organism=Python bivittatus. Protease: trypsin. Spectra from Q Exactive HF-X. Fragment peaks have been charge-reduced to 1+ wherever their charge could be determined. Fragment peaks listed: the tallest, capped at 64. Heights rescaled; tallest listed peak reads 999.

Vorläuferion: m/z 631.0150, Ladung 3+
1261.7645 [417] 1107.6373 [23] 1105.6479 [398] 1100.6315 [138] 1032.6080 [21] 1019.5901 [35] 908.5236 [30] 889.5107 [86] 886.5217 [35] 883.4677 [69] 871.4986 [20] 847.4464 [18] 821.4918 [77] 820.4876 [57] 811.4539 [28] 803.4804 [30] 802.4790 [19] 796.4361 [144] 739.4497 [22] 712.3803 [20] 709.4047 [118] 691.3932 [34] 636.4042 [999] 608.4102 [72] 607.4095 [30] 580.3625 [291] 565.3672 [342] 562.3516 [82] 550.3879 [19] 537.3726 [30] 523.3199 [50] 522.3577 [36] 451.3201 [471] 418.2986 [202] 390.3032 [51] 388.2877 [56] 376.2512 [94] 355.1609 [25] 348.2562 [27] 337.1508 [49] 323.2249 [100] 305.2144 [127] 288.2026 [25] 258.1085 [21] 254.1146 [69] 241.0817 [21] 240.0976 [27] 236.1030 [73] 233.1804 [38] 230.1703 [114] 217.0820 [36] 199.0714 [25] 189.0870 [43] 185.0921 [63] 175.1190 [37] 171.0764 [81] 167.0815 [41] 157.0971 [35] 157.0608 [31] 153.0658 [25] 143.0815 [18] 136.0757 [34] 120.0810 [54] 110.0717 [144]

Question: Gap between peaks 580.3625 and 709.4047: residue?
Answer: It works out to 129.0422, which fits glutamate (E) (residue mass 129.0426).

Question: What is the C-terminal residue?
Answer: Lysine, written K.

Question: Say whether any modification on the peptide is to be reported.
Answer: Yes, modified as follows: a TMTpro tag on the N-terminus and a TMTpro tag on K12.

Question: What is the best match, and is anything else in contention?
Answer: [TMTpro]-LFAPSSTSSEEK[TMTpro]
Reliability: almost certain
Other possibilities: none in contention

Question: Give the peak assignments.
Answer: 120.0810 is imm. F, 157.0971 is internal-PS-CO, 167.0815 is internal-PS-H2O, 171.0764 is internal-ST-H2O, 185.0921 is internal-PS, 189.0870 is internal-ST, 199.0714 is internal-SE-H2O, 217.0820 is internal-SE, 305.2144 is whole tag, 390.3032 is a1, 418.2986 is b1, 451.3201 is y1, 537.3726 is a2, 562.3516 is y2-H2O, 565.3672 is b2, 580.3625 is y2, 608.4102 is a3, 636.4042 is b3, 691.3932 is y3-H2O, 709.4047 is y3, 796.4361 is y4, 802.4790 is b5-H2O, 820.4876 is b5, 883.4677 is y5, 889.5107 is b6-H2O

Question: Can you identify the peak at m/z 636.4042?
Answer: The annotation at m/z 636.4042 is b3, which stands for the first 3 residues (LFA), charge 1+.

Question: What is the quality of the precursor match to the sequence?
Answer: Compared with the calculated m/z (631.0150), the error amounts to 0.0 ppm.

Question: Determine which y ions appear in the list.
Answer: y1, y2, y3, y4 and y5.

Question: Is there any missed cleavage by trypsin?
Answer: Missed cleavages: none.